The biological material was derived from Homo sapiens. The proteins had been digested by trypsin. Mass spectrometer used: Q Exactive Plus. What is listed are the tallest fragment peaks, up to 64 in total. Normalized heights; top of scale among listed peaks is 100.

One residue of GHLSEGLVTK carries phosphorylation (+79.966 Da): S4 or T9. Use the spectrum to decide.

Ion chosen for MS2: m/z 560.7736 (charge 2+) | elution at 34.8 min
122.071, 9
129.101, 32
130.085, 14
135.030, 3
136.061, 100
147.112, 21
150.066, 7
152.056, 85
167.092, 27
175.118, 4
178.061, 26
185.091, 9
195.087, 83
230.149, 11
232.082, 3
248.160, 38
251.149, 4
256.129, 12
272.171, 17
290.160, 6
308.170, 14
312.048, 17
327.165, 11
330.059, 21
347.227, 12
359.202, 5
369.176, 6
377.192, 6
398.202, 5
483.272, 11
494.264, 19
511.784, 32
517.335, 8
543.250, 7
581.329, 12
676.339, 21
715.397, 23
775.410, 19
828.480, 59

ion(s): y(2) at 248.160, y(3) at 347.227 and y(5) at 517.335 | fits: S4 | does not fit: T9. The site turns out to be S4: GHLS(ph)EGLVTK.

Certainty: near certain, 99%
Fragment ions:
| m/z | ion |
|---|---|
| 129.101 | y(1)-H2O |
| 130.085 | y(1)-NH3 |
| 147.112 | y(1) |
| 167.092 | a(2) |
| 195.087 | b(2) |
| 230.149 | y(2)-H2O |
| 248.160 | y(2) |
| 251.149 | internal HL |
| 290.160 | b(3)-H2O |
| 308.170 | b(3) |
| 347.227 | y(3) |
| 377.192 | b(4)-H3PO4 |
| 483.272 | y(9)-H3PO4++ |
| 511.784 | precursor-H3PO4++ |
| 517.335 | y(5) |
| 676.339 | b(7)-H3PO4 |
| 715.397 | y(7)-H3PO4 |
| 775.410 | b(8)-H3PO4 |
| 828.480 | y(8)-H3PO4 |